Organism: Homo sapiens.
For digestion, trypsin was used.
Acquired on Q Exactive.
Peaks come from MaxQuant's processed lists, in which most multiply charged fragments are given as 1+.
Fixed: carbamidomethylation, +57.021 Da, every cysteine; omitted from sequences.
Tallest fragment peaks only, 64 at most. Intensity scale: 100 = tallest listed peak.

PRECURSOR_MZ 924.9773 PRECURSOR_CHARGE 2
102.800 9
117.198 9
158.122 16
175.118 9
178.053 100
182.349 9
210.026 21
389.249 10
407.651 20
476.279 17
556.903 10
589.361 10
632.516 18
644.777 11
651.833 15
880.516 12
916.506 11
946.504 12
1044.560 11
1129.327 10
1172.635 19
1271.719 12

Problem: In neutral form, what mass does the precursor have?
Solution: It comes to 1847.940 Da, via (m/z − 1.00728) × 2.

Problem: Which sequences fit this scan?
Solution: VFSDEVQQQAQLSTIR
Probability correct: 0.99

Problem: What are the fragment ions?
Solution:
  1172.635 y10
  476.279 y4
  1271.719 y11
  1044.560 y9
  916.506 y8
  389.249 y3
  589.361 y5
  175.118 y1

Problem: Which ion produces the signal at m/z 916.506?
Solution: m/z 916.506 is identified as y8, representing the last 8 residues (QAQLSTIR), charge 1+.